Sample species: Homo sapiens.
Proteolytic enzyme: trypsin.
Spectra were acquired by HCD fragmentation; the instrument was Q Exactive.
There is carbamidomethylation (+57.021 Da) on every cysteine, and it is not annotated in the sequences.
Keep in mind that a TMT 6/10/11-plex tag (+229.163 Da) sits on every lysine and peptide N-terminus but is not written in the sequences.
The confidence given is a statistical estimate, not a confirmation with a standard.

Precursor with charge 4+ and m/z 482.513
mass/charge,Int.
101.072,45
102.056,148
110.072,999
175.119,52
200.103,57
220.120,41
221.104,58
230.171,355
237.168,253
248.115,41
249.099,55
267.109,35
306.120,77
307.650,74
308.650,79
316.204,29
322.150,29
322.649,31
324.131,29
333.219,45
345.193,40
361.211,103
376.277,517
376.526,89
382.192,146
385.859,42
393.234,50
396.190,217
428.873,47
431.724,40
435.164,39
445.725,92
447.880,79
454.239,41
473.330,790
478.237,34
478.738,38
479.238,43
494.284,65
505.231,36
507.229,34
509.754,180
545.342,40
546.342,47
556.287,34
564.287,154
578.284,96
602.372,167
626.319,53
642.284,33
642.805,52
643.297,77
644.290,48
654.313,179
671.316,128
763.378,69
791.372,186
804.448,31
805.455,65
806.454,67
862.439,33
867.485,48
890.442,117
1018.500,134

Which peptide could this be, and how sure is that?
YTCHVQHEGLPK (confidence 0.99)

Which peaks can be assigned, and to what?
376.277 y1; 473.330 y2; 237.168 y2(2+); 393.234 b1; 494.284 b2; 654.313 b3; 791.372 b4; 396.190 b4(2+); 890.442 b5; 445.725 b5(2+); 1018.500 b6; 509.754 b6(2+); 578.284 b7(2+); 385.859 b7(3+); 642.805 b8(2+); 428.873 b8(3+); 671.316 b9(2+); 447.880 b9(3+); 626.319 a3; 763.378 a4; 249.099 int(HE-H2O); 267.109 int(HE); 306.120 int(HEG-H2O); 324.131 int(HEG); 101.072 imm Q; 102.056 imm E; 110.072 imm H; 230.171 whole tag

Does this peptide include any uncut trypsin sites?
No missed cleavages.

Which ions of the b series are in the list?
b1, b2, b3, b4, b5, b6, b7, b8 and b9.

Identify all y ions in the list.
y1 and y2.